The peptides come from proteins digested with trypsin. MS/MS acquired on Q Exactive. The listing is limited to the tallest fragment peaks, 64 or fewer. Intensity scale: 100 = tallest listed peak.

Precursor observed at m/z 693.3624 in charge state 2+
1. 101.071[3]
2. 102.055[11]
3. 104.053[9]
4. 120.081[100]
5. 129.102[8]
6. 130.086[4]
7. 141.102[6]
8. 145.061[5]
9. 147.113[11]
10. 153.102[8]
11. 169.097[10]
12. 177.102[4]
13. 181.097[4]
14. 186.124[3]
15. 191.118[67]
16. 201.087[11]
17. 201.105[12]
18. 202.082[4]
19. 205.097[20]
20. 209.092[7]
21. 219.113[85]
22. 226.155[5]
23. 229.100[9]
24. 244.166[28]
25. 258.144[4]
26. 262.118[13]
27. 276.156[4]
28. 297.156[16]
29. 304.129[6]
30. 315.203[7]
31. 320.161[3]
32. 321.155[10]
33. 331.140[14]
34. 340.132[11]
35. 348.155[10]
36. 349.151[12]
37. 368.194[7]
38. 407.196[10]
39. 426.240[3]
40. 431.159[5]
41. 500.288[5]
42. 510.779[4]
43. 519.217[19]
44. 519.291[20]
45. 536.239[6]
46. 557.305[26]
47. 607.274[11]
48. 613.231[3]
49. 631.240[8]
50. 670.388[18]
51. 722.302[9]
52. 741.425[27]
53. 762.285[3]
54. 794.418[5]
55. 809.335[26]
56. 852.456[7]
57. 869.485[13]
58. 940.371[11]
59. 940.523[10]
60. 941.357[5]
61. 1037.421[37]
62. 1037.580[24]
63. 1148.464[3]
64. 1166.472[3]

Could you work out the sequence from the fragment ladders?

Precursor m/z 693.3624 at 2+ works out to 1384.710 Da neutral mass.

Reading from the C-terminal end, the y series starts at water plus a proton (19.018):
y1 147.113: +128.095 = K
y2 244.166: +97.053 = P
y3 315.203: +71.037 = A
y5 500.288: +185.085 = a gap (could be A + N, or G + Q, in either order)
y6 557.305: +57.017 = G
y7 670.388: +113.083 = L/I
y8 741.425: +71.037 = A
y9 869.485: +128.060 = Q
y10 940.523: +71.038 = A
y11 1037.580: +97.057 = P
Beyond the last y ion, up to the whole peptide (MH+): 348.14 = an unassigned stretch

Take a proton (1.007) as the start and read the b series from the N-terminus:
b2 205.097: +204.090 = a gap (could be F + G, in either order)
b3 262.118: +57.021 = G
b4 349.151: +87.033 = S

These singly charged ions give only part of the sequence: <gap 204.090>GSPAQALG<gap 185.085>APK. Mass does not tell L from I, so L stands for either.

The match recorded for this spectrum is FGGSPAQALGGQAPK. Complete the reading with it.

FG accounts for the 204.090 gap (calc. 204.090).
GQ accounts for the 185.085 gap (calc. 185.080).
Whole peptide: calculated 1384.710 Da, measured 1384.710.

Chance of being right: 0.99
Peak identities: 101.071 (immonium Q) | 120.081 (immonium F) | 129.102 (y1-H2O) | 130.086 (y1-NH3) | 141.102 (int. PA-CO) | 145.061 (int. GS) | 147.113 (y1) | 169.097 (int. PA) | 177.102 (a2) | 202.082 (int. GGS) | 205.097 (b2) | 226.155 (y2-H2O) | 244.166 (y2) | 262.118 (b3) | 297.156 (int. PAQ) | 315.203 (y3) | 321.155 (a4) | 331.140 (b4-H2O) | 349.151 (b4) | 368.194 (int. PAQA) | 500.288 (y5) | 510.779 (y11-NH3 2+) | 519.291 (y11 2+) | 557.305 (y6) | 670.388 (y7) | 741.425 (y8) | 852.456 (y9-NH3) | 869.485 (y9) | 940.523 (y10) | 1037.580 (y11)